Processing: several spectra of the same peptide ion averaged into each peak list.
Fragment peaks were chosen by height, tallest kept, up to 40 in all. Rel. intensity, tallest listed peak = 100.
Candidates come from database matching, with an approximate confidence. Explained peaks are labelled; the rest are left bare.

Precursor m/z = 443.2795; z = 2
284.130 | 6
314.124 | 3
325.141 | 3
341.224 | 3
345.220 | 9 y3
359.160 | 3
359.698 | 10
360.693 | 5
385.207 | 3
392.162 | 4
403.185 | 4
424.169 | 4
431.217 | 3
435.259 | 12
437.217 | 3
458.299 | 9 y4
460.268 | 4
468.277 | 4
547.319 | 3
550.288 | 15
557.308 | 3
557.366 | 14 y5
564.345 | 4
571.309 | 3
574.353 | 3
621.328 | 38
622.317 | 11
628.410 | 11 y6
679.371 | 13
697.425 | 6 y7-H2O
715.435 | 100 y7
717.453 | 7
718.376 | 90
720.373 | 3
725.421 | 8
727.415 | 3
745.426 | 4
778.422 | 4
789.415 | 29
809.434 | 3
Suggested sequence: AVSAVLGLR
Match confidence: near certain, 99%
Modified residues: none | Molecular formula: C39H72N12O11 | Explained intensity: 32% | Backbone bonds with an ion: 5 of 8 | Order taken from the database: A1-V2, G7-R9

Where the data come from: The biological material was derived from Zea mays. The experiment used CID for fragmentation.